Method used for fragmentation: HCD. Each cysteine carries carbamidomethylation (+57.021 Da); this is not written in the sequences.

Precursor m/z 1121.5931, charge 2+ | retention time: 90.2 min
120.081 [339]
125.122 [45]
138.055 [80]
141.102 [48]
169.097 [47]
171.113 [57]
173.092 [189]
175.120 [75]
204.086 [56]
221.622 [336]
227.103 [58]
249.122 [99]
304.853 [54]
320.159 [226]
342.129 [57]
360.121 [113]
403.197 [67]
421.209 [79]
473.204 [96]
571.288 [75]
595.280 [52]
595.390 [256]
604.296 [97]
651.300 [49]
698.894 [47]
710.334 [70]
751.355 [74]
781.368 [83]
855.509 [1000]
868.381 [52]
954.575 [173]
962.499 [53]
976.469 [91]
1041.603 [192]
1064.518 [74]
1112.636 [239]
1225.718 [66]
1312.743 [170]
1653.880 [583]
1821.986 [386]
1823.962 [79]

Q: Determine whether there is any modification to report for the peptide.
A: No, none to report.

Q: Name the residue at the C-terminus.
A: The residue is arginine (R).

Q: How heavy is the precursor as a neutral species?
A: Applying (m/z − 1.00728) × 2 yields 2241.172 Da.

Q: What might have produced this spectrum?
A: TAFTPAPEDSLASVPYPPLLR 99%

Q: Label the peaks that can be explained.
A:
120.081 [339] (immonium F)
125.122 [45] (?)
138.055 [80] (?)
141.102 [48] (PA-CO internal)
169.097 [47] (PA internal)
171.113 [57] (?)
173.092 [189] (b2)
175.120 [75] (y1)
204.086 [56] (?)
221.622 [336] (?)
227.103 [58] (PE internal)
249.122 [99] (FT internal)
304.853 [54] (?)
320.159 [226] (b3)
342.129 [57] (PED internal)
360.121 [113] (?)
403.197 [67] (b4-H2O)
421.209 [79] (b4)
473.204 [96] (?)
571.288 [75] (b6-H2O)
595.280 [52] (?)
595.390 [256] (y5)
604.296 [97] (?)
651.300 [49] (?)
698.894 [47] (?)
710.334 [70] (?)
751.355 [74] (?)
781.368 [83] (?)
855.509 [1000] (y7)
868.381 [52] (?)
954.575 [173] (y8)
962.499 [53] (?)
976.469 [91] (?)
1041.603 [192] (y9)
1064.518 [74] (?)
1112.636 [239] (y10)
1225.718 [66] (y11)
1312.743 [170] (y12)
1653.880 [583] (y15)
1821.986 [386] (y17)
1823.962 [79] (?)

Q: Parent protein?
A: Small ribosomal subunit protein mS34 (MRPS34, P82930), residues 151 to 171.